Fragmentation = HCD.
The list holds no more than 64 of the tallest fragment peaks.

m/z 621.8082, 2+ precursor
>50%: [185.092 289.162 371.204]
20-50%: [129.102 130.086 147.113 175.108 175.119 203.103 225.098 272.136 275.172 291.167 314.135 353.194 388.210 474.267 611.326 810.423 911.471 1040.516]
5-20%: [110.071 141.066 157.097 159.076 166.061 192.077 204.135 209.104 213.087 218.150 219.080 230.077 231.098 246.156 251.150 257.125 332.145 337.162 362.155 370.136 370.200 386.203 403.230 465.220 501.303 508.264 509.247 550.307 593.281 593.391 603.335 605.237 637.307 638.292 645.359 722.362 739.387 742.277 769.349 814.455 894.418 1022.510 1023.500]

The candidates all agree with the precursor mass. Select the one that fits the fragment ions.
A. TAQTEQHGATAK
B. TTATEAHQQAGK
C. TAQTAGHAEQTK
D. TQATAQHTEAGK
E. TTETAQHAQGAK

Candidate E, TTETAQHAQGAK. Matching the b and y ions to the spectrum gives 2 for A, 8 for B, 1 for C, 3 for D and 14 for E.

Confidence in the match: 0.99
Peak annotations: 110.07 (imm. H) | 129.10 (y1-H2O) | 130.09 (y1-NH3) | 147.11 (y1) | 175.11 (a2) | 185.09 (b2-H2O) | 203.10 (b2) | 209.10 (internal-HA) | 213.09 (internal-TE-H2O) | 218.15 (y2) | 231.10 (internal-TE) | 257.13 (internal-AQG) | 275.17 (y3) | 314.14 (b3-H2O) | 332.15 (b3) | 337.16 (internal-AQH) | 370.20 (y7(2+)) | 386.20 (y4-NH3) | 403.23 (y4) | 465.22 (internal-QHAQ) | 474.27 (y5) | 611.33 (y6) | 722.36 (y7-NH3) | 739.39 (y7) | 769.35 (b7) | 810.42 (y8) | 911.47 (y9) | 1022.51 (y10-H2O) | 1040.52 (y10)